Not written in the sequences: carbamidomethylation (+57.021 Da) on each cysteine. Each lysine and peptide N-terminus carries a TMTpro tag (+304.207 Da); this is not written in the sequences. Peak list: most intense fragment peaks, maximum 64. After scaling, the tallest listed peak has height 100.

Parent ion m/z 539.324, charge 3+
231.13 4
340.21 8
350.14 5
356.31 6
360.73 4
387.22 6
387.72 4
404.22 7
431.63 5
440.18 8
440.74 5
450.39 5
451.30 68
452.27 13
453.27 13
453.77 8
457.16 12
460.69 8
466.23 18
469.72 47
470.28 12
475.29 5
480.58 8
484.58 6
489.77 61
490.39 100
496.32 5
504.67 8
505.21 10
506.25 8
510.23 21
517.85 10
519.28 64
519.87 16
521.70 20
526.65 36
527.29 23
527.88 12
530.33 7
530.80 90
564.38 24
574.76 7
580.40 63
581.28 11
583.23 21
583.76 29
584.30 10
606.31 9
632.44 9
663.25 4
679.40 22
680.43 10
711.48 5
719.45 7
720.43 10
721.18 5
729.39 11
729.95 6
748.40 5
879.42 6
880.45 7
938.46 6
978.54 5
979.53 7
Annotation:
m/z 451.30: y1
m/z 564.38: y2
m/z 711.48: y3
m/z 356.31: y3^2+
m/z 606.31: y8^2+
m/z 719.45: b4
m/z 526.65: b7^2+
m/z 583.76: b8^2+
m/z 517.85: b7-18^2+
m/z 452.27: y1 isotope
Possible identities:
#1 TTIVDAM(ox)LK 99%
Elemental formula: C59[13C]14H128N12[15N]4O21S
Intensity explained: 19%
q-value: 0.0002
Residues whose order the peaks leave open: T2-V4, D5-A6

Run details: The biological source of the sample is Streptomyces formicae. The sample: material: whole-cell biomass; medium: SFM agar; time: 5 days growth. Peptides were produced with trypsin as the protease. The instrument in this experiment was Orbitrap Eclipse; ions were fragmented by CID. Fragments were measured at unit resolution, so match them within 0.5 m/z.